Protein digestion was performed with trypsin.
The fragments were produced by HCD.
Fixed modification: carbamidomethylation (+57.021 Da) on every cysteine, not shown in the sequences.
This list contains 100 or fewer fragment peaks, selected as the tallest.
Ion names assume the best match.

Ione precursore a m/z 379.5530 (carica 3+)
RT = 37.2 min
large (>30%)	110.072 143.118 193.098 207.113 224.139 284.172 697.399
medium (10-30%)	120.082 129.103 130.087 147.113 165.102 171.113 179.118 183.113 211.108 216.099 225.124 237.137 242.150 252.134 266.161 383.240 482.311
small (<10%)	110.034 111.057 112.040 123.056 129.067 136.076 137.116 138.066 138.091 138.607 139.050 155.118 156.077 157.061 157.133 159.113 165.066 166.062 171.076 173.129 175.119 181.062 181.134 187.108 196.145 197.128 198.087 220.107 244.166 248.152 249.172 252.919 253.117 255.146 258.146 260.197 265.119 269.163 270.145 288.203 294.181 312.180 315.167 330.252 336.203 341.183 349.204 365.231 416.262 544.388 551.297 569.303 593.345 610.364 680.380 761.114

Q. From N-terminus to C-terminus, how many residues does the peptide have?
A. The peptide has 10 residues.

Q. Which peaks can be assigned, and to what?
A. 697.399 = y6+, 110.072 = Imm-H, 284.172 = y2+, 266.161 = y2-H2O+, 482.311 = y4+, 383.240 = y3+, 242.150 = a2+, 252.134 = b2-H2O+, 147.113 = y1+, 129.103 = y1-H2O+, 130.087 = y1-NH3+, 593.345 = y5-NH3+, 129.067 = a1+, 315.167 = VSQ internal, 258.146 = AVS internal, 365.231 = y3-H2O+, 336.203 = VVH internal, 610.364 = y5+, 270.145 = b2+, 341.183 = b3+, 349.204 = y6++, 680.380 = y6-NH3+, 253.117 = b2-NH3+, 157.061 = b1+

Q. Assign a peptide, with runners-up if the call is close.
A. (ac)-NLAVSQVVHK, high

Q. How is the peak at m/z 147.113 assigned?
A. You are looking at y1+ at m/z 147.113, which corresponds to the last residue (K), charge 1+.

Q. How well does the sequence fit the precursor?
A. m/z (calc) = 379.5523; error = +1.9 ppm.

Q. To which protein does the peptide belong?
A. Alpha-1-antichymotrypsin (SERPINA3, P01011), residues 351 to 360.